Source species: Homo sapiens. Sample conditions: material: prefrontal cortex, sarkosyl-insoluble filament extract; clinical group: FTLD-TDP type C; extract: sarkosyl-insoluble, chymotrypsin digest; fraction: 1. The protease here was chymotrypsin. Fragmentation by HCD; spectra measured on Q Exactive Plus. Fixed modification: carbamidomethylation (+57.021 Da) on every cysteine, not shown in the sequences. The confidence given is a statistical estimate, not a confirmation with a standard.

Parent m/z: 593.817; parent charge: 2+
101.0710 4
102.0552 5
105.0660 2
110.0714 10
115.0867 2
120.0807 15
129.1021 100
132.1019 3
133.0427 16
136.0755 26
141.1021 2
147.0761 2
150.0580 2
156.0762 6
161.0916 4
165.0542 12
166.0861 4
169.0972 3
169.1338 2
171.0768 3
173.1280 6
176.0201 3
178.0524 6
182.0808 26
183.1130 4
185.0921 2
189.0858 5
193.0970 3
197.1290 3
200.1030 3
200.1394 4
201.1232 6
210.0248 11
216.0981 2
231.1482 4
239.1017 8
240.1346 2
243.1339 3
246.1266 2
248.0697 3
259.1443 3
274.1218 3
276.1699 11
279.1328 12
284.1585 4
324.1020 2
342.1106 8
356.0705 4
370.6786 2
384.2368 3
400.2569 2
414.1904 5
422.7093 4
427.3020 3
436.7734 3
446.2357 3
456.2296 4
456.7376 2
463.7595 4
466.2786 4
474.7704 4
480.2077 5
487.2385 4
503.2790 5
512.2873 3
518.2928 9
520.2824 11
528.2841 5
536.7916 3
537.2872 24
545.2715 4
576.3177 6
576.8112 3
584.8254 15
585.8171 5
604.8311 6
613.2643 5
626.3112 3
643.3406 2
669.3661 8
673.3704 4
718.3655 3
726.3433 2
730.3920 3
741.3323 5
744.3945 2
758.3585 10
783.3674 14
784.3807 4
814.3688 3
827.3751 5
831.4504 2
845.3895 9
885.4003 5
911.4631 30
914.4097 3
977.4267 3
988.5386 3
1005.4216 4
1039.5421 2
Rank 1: FKKGLKDMGY
Probability correct: 99%
PTMs: none; Intensity explained: 25%; Protein: Double-stranded RNA-specific adenosine deaminase (ADAR, P55265); Residues: 1199-1208; Organism: Homo sapiens; Precursor neutral mass: 1185.619 Da; Residues the ladder does not order: K6-M8
Marked peaks:
120.0807  Imm-F
136.0755  Imm-Y
182.0808  y1
239.1017  y2
259.1443  b2-NH3
276.1699  b2
427.3020  int KKGL
474.7704  b8++
503.2790  b9++
520.2824  y9++
613.2643  y5
726.3433  y6
783.3674  y7
911.4631  y8
Probably mixed in: QARLAETREL (2+, m/z 593.83): y1 132.1019, b2 200.1030, y4 518.2928, b6 669.3661, y6 718.3655, y7 831.4504